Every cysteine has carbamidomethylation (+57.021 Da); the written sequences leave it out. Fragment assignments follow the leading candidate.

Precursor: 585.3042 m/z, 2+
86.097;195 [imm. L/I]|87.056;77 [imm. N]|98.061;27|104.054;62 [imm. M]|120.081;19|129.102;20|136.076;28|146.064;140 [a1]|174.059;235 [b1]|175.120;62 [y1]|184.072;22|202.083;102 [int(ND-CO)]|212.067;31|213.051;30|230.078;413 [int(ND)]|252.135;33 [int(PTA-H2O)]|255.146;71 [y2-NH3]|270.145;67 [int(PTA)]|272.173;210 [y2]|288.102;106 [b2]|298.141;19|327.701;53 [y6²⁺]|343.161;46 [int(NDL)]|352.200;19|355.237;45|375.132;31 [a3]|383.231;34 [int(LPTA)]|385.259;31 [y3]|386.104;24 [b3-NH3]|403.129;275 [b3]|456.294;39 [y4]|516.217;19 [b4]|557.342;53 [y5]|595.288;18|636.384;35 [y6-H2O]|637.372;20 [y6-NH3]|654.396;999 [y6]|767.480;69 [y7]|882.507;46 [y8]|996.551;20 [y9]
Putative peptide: (+42.01)-MNDLPTAIPR (confidence 0.99)
Modified residues: acetylation on the N-terminus | Molecular formula: C50H84N14O16S | Calculated monoisotopic mass: 1168.5910 Da | Precursor mass error: +2.4 ppm | Explained intensity: 93% | Backbone bonds with an ion: 9 of 9 | Protein match: NAD(P)-binding domain-containing protein (FUG_LOCUS452749, A0A2H3GBE9) | Protein's organism: Gibberella zeae | Residues the ladder does not order: none

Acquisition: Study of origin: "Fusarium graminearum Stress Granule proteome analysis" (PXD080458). Sampled organism(s): Fusarium graminearum. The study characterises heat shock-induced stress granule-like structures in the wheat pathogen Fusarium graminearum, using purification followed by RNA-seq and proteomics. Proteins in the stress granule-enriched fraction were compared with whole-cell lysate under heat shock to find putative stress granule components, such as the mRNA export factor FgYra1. Recorded for this sample: extract: stress granule-enriched fraction. Protease: trypsin. Run on Q Exactive.